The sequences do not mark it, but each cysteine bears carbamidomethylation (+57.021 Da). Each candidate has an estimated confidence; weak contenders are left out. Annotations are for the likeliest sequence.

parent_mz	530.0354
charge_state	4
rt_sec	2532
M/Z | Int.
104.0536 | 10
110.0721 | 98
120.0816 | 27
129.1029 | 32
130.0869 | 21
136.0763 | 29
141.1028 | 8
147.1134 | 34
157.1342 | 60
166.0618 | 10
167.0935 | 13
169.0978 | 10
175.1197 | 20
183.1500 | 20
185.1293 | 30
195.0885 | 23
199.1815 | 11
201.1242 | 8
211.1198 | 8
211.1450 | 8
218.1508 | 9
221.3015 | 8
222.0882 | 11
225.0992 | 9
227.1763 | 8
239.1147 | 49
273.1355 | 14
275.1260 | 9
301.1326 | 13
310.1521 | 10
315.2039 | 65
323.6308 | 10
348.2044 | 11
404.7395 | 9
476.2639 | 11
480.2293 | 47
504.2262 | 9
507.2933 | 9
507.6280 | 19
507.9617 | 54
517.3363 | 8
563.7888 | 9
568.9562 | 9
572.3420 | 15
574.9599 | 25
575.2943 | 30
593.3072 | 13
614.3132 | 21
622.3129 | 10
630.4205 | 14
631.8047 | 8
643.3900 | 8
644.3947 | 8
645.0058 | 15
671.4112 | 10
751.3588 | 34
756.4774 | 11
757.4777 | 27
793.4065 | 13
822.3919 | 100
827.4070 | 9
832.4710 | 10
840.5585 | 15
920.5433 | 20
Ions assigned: y1+ +K = 147.1134; y2+ +A = 218.1508; y3+ +P = 315.2039; y6+ +ASV = 572.3420; y7+ +V = 671.4112; y8++ +H = 404.7395; y11++ +CSA = 563.7888; y12++ +T = 614.3132; y16++ = 793.4065; y17+++ +H = 574.9599; y19+++ +PL = 645.0058; b2+ +LA = 185.1293; y1-H2O+ = 129.1029; y1-NH3+ = 130.0869; y2-NH3+ = 201.1242; a2+ = 157.1342; internal-PLH = 348.2044; internal-PLHSSA = 593.3072; immonium H = 110.0721; y17+++ isotope = 575.2943
Rank 1: LAPLHSSAITCSAHVASVPAK [high]
Modified residues: only the fixed ones | Formula: C92H153N27O28S | Theoretical neutral mass: 2116.1099 Da | Precursor error: +1.2 ppm | Source protein: Lethal(2) giant larvae protein homolog 1 (LLGL1, Q15334) | Residues: 387-407 | Precursor neutral mass: 2116.112 Da | Residues the ladder does not order: L1-A2, P3-L4, S6-I9, C11-A13, A16-V18

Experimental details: The specimen is from Homo sapiens. Experimental condition: material: bladder tissue; method: LC-MS/MS, Q Exactive HF. Fragmented by HCD.